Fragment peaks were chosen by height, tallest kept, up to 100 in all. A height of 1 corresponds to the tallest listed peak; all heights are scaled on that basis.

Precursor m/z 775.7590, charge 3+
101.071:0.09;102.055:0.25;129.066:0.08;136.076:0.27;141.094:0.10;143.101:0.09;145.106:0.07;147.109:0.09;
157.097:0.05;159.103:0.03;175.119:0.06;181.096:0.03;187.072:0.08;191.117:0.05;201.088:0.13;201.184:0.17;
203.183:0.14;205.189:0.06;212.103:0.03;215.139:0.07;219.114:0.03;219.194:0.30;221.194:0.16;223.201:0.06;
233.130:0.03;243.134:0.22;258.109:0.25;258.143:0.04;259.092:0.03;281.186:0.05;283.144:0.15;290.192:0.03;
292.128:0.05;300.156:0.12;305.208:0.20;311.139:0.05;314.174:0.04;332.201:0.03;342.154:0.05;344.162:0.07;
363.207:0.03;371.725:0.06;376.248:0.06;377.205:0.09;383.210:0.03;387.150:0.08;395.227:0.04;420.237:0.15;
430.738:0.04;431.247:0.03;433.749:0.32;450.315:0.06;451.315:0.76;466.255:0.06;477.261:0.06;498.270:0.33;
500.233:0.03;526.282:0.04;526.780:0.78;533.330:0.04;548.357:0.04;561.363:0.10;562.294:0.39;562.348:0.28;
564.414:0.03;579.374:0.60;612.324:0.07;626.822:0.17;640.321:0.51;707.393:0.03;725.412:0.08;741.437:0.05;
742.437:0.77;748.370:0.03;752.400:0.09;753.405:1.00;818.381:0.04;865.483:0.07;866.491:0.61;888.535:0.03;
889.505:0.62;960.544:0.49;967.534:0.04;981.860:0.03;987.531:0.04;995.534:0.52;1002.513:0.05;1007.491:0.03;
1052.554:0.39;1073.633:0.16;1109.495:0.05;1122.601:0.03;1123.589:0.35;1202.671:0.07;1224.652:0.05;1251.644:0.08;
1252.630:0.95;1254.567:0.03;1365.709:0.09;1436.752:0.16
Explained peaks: 451.315 -> y1+, 579.374 -> y2+, 290.192 -> y2++, 742.437 -> y3+, 371.725 -> y3++, 889.505 -> y4+, 960.544 -> y5+, 1073.633 -> y6+, 1202.671 -> y7+, 420.237 -> b1+, 477.261 -> b2+, 640.321 -> b3+, 753.405 -> b4+, 866.491 -> b5+, 995.534 -> b6+, 1052.554 -> b7+, 1123.589 -> b8+, 1252.630 -> b9+, 1365.709 -> b10+, 1436.752 -> b11+, 561.363 -> y2-H2O+, 562.348 -> y2-NH3+, 725.412 -> y3-NH3+, 363.207 -> y3-NH3++, 612.324 -> a3+, 967.534 -> a6+, 129.066 -> internal GA, 187.072 -> internal EG, 191.117 -> internal AF-CO, 201.088 -> internal AE, 215.139 -> internal LE-CO, 219.114 -> internal AF, 243.134 -> internal LE, 258.109 -> internal EGA, 283.144 -> internal FY-CO, 292.128 -> internal YQ, 300.156 -> internal LEG, 311.139 -> internal FY, 387.150 -> internal EGAE, 101.071 -> Q immonium, 102.055 -> E immonium, 136.076 -> Y immonium
Likeliest peptide: [iTRAQ8plex]-DGYILEGAELAFYQK[iTRAQ8plex] [0.99]
Modifications: an iTRAQ 8-plex tag on the N-terminus and an iTRAQ 8-plex tag on K15; Molecular formula: C94[13C]14H165N23[15N]2O31; Theoretical neutral mass: 2324.2514 Da; Error: +1.6 ppm; Matched intensity: 67%; Organism: Phaeodactylum tricornutum; Residues the ladder does not order: none

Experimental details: Taxonomy: Phaeodactylum tricornutum. Conditions of this sample: material: cells. Peptides were produced with trypsin as the protease. Recorded on LTQ Orbitrap Velos.